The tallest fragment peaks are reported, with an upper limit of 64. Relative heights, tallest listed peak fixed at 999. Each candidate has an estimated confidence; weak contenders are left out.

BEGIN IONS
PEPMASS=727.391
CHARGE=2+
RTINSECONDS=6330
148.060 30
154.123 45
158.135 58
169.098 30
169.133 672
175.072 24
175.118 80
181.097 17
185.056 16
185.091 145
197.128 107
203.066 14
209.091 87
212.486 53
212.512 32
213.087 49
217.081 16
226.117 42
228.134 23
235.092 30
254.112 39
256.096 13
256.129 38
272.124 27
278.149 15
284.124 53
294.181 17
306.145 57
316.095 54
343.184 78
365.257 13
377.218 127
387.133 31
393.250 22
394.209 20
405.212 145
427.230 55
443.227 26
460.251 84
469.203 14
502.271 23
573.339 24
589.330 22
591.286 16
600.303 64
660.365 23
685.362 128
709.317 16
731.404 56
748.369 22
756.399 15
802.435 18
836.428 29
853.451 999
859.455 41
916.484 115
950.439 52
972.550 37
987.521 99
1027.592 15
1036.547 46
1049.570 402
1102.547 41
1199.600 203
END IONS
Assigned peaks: PA internal (169.098), PV-CO internal (169.133), y1 (175.118), a2 (181.097), PS internal (185.091), PV internal (197.128), b2 (209.091), PQ internal (226.117), a3 (278.149), PPV internal (294.181), b3 (306.145), a4 (377.218), PVPV internal (393.250), PAPQ internal (394.209), b4 (405.212), y8++ (427.230), y4-NH3 (443.227), y4 (460.251), b5 (502.271), y6 (685.362), y7 (756.399), y8-NH3 (836.428), y8 (853.451), y10 (1049.570)
Sequence: [-17.0265]-QPPVPVPAPQPSTR
Assignment confidence: confident
Calculated monoisotopic mass: 1452.7725 Da | Backbone bonds with an ion: 9 of 13 | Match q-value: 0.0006 | Protein's organism: Chlamydomonas reinhardtii | Residues the ladder does not order: Q1-P2, P9-Q10, P11-T13

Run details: Material from Chlamydomonas reinhardtii was analysed. The sample: material: cells; extract: N-terminal peptides enriched by strong cation exchange; mix: wild type (light label) and metacaspase mutant (heavy label). The protease here was trypsin. Mass spectrometer Q Exactive HF, fragmentation HCD.